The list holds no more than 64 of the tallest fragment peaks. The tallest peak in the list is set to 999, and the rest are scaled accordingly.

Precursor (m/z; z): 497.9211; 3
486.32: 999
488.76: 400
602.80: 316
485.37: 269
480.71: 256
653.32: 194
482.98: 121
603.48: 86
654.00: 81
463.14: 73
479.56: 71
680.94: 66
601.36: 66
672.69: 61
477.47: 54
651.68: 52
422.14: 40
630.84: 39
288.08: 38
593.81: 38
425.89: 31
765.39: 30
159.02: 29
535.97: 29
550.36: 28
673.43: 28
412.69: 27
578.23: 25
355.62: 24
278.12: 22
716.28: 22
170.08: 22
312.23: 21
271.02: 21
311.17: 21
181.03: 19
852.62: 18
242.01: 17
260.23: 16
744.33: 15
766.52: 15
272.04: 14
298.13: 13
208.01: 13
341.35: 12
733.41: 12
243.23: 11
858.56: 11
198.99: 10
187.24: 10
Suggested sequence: WTSQHSNTQTLGK[+4.0251]
Certainty: near certain, 99%
Other possibilities: none in contention
Formula: C63H94[2H]4N20O22
Monoisotopic mass: 1490.7416 Da
Matched intensity: 49%
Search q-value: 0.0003
Protein match: La-related protein 1 (LARP1, Q6PKG0)
Taxon: Homo sapiens
Residues whose order the peaks leave open: S3-S6, N7-Q9, T10-K13
Peaks accounted for:
288.08: b2
422.14: y4
485.37: b4-18
486.32: y9-18^2+ or b4-17
535.97: b9^2+
602.80: y11^2+
653.32: y12^2+
765.39: y7
766.52: y7 isotope

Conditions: Sample species: Homo sapiens. Recorded for this sample: strain: Flp-In T-REx 293; material: cells; time: 3 h induction. The protein sample was treated with trypsin for digestion. These spectra were measured on LTQ Orbitrap Elite. The fragment scans are low resolution (about ±0.5 m/z).